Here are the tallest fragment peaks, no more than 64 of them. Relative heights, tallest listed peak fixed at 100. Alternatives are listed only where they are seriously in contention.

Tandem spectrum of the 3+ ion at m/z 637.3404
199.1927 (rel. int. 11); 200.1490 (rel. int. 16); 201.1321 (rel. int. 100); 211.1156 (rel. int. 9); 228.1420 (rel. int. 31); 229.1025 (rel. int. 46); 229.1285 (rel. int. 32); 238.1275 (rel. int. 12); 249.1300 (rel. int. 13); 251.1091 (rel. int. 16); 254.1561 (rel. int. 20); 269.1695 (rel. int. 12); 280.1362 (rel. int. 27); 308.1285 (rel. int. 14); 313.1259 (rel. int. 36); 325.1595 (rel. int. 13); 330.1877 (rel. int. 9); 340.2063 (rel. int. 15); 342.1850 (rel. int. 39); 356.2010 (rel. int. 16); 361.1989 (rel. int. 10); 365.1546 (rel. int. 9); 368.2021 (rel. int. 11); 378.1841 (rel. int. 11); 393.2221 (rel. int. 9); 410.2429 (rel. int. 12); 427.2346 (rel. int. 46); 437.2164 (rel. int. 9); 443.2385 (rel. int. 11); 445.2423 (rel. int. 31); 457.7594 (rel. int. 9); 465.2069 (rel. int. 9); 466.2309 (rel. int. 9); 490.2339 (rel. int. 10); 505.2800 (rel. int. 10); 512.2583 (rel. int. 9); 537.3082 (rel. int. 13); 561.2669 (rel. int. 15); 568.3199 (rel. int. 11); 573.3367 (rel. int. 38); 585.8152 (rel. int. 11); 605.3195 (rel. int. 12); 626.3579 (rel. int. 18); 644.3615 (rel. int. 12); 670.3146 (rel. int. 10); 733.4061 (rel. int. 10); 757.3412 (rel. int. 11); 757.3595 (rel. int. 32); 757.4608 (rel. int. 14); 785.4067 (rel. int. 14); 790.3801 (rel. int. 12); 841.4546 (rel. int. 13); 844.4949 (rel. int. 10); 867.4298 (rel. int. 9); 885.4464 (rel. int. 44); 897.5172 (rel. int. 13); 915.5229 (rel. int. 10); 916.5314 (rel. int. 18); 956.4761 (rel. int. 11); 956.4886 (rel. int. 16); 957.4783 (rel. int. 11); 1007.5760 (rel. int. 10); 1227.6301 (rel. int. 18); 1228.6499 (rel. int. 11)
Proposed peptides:
  DLINNLGTIAKSGTKAFM[+15.9949] 0.99
Modified residues: oxidation on M18
Error: +0.8 ppm
Intensity explained: 20%
Backbone bonds with an ion: 9 of 17
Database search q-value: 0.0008
Precursor neutral mass: 1908.999 Da
Order taken from the database: D1-L6, G13-T14, K15-A16, F17-M18
Peaks accounted for: 885.45 = y8, 313.13 = y2, 757.36 = y7, 1227.63 = y12, 956.49 = y9, 841.45 = b8, 605.32 = y12-H2O^2, 568.32 = b11-H2O^2, 585.82 = y11^2, 670.31 = y6, 512.26 = y4, 867.43 = y8-H2O

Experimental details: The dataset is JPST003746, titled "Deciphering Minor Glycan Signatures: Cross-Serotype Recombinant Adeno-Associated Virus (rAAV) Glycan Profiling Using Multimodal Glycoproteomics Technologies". Recorded for this sample: organism: adeno-associated virus (recombinant vector); strain: AAV serotype 5; material: purified recombinant AAV vector preparation. Protease used: Asp-N. Acquisition instrument: timsTOF fleX MALDI-2.